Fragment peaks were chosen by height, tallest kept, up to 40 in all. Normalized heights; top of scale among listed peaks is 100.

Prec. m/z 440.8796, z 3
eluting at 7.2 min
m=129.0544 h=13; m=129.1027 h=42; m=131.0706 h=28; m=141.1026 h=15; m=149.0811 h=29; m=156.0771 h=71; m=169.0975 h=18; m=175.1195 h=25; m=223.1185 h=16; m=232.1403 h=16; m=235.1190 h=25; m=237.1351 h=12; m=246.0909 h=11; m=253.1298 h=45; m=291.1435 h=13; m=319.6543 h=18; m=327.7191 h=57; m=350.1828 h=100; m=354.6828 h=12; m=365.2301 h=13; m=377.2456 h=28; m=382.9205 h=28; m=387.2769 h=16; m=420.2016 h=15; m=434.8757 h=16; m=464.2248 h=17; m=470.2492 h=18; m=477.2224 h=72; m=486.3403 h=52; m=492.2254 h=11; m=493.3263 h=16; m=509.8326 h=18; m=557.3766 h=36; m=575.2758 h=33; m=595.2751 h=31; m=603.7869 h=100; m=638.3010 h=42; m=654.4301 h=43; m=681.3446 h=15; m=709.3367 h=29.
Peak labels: 156.0771 -> y1; 235.1190 -> y2-H2O; 246.0909 -> internal MN; 253.1298 -> y2; 291.1435 -> b5-NH3(2+); 319.6543 -> b6-NH3(2+); 350.1828 -> y3; 354.6828 -> b7-H2O(2+); 420.2016 -> b8-H2O(2+); 434.8757 -> prec-H2O(3+); 464.2248 -> y4; 470.2492 -> b4; 477.2224 -> b9-H2O(2+); 638.3010 -> b6-NH3; 709.3367 -> b7-NH3
Rank 1: QQRGQGAMNPPH, 0.99
Chemical formula: C53H85N21O17S; Calculated monoisotopic mass: 1319.6153 Da; Error: +1.3 ppm; Intensity explained: 42%; Backbone bonds with an ion: 5 of 11; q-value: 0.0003; Species: Mus musculus; Precursor neutral mass: 1319.617 Da; Order taken from the database: Q1-G4, Q5-M8

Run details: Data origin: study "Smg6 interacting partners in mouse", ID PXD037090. Biological source: Mus musculus. Conditions of this sample: material: testis lysate; treatment: immunoprecipitation with anti-SMG7. Protein digestion was performed with trypsin. The fragmentation method was HCD, and the measurements were made on LTQ Orbitrap Elite.